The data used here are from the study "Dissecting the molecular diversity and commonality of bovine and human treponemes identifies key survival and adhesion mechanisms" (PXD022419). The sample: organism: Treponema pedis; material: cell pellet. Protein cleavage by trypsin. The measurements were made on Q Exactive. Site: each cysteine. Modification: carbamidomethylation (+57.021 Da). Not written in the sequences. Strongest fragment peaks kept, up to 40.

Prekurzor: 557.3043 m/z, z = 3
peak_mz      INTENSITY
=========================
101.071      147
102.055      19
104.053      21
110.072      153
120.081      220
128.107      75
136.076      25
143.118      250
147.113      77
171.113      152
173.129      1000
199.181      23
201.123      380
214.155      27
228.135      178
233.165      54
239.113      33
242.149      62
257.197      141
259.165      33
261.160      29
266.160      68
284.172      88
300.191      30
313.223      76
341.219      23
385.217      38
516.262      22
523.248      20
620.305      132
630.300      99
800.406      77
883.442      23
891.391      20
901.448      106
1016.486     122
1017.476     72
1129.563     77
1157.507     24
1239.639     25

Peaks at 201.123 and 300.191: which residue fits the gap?
The separation is 99.068, consistent with valine (V) at residue mass 99.068.

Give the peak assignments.
imm. M at 104.05, imm. H at 110.07, internal VA-CO at 143.12, y1 at 147.11, internal VA at 171.11, a2 at 173.13, b2 at 201.12, internal IN at 228.14, internal TH at 239.11, internal AGI at 242.15, y2-H2O at 266.16, y2 at 284.17, b3 at 300.19, internal VAGI at 341.22, y3 at 385.22, y4 at 516.26, y5 at 630.30, y7 at 800.41, y8-H2O at 883.44, y8 at 901.45, y9 at 1016.49, y10 at 1129.56

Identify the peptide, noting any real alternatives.
TVVAGIIDTGINMTHK
Confidence: 0.99

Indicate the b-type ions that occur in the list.
b2 and b3.

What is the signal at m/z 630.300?
For m/z 630.300, the assignment is y5: the last 5 residues (NMTHK), charge 1+.